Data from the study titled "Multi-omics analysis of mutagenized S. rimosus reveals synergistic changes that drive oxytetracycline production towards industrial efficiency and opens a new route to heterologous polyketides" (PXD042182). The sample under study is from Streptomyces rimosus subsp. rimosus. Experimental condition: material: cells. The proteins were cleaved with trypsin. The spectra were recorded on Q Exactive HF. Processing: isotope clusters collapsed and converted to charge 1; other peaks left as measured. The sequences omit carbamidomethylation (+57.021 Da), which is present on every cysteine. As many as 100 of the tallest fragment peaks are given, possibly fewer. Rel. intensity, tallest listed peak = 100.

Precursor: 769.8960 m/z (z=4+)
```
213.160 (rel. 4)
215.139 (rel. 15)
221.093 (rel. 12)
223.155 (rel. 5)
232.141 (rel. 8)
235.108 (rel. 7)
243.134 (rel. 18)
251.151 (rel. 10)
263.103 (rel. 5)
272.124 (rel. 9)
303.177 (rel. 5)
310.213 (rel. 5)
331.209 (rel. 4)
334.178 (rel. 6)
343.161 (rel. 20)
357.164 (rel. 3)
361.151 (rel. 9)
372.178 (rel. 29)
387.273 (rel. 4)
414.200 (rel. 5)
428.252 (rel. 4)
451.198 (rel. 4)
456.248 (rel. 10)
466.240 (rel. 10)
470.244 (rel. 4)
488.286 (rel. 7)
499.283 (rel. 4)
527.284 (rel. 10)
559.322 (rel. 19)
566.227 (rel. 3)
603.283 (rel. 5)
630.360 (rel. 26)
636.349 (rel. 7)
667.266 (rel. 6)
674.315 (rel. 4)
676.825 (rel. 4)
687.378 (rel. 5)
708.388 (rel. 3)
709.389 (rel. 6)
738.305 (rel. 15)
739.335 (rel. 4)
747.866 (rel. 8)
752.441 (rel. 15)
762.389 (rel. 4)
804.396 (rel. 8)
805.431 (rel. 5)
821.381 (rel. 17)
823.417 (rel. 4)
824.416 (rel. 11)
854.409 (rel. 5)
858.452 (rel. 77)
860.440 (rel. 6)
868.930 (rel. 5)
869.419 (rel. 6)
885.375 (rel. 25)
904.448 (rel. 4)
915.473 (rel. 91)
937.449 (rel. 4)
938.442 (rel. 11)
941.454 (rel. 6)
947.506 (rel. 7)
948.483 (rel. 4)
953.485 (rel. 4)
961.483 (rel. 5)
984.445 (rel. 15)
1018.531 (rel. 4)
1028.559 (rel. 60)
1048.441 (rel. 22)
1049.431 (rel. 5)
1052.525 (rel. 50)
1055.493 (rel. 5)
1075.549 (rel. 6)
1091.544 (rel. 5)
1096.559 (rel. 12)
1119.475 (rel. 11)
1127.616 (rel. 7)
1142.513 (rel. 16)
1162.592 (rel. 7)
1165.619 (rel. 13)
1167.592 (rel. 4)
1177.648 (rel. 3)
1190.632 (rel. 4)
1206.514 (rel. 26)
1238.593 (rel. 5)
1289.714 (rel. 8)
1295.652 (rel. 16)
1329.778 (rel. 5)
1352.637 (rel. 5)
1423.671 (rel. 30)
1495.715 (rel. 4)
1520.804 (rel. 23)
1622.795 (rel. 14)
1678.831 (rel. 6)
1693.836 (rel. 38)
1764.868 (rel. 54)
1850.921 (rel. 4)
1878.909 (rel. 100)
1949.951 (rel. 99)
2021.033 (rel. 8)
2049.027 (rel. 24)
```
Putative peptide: AAEAIAPTHPHPGVESGAANAVLGPMAAVVDR [99%]
Elemental formula: C133H214N40O42S; Monoisotopic mass: 3075.5560 Da; Precursor error: -0.4 ppm; Protein's organism: Streptomyces rimosus; Residues the ladder does not order: A1-E3, P7-H11, P12-G17, P25-M26, V29-R32
Peak annotations: [(213.160, "int. VL"), (272.124, "b_3"), (343.161, "b_4"), (372.178, "int. HPH"), (428.252, "a_5"), (456.248, "b_5"), (470.244, "int. PMAAV"), (488.286, "y_4"), (527.284, "b_6"), (559.322, "y_5"), (630.360, "y_6"), (858.452, "y_8"), (915.473, "y_9"), (1028.559, "y_10"), (1096.559, "b_11"), (1127.616, "y_11"), (1167.592, "y_24-H2O^2"), (1622.795, "b_17"), (1693.836, "b_18"), (1764.868, "b_19"), (1850.921, "a_20"), (1878.909, "b_20"), (1949.951, "b_21"), (2021.033, "a_22"), (2049.027, "b_22")]